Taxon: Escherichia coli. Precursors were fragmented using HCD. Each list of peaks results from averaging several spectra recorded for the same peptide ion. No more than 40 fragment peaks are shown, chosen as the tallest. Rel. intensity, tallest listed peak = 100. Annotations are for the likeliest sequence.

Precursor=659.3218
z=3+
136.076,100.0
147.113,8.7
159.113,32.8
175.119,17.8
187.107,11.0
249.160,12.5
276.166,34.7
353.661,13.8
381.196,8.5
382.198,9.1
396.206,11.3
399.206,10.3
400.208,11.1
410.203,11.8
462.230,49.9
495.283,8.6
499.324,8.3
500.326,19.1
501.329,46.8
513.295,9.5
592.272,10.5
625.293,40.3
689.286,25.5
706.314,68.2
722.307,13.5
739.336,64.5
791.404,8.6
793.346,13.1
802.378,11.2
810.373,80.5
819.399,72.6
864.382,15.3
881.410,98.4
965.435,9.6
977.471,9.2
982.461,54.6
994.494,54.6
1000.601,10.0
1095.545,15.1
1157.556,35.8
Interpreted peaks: y1 +R at 175.119, y2 +T at 276.166, y4 +GE at 462.230, y5 +Y at 625.293, y6 +N at 739.336, y7 +A at 810.373, y8 +A at 881.410, y9 +L at 994.494, y10 +Y at 1157.556, b5 at 592.272, b6 +N at 706.314, b6 2+ at 353.661, b7 +I at 819.399, b7 2+ at 410.203, b8 +Y at 982.461, b9 +L at 1095.545, y6-NH3 at 722.307, y7-NH3 at 793.346, y8-NH3 at 864.382, y9-NH3 at 977.471, b6-NH3 at 689.286, b7-NH3 at 802.378, b8-NH3 at 965.435, a7 at 791.404, immonium Y at 136.076
What it could be: {"KYDANNIYLAANYGETR": "99%"}
Elemental formula: C87H130N24O29
Matched intensity: 81%
Protein: Outer membrane porin F (ompF, P02931)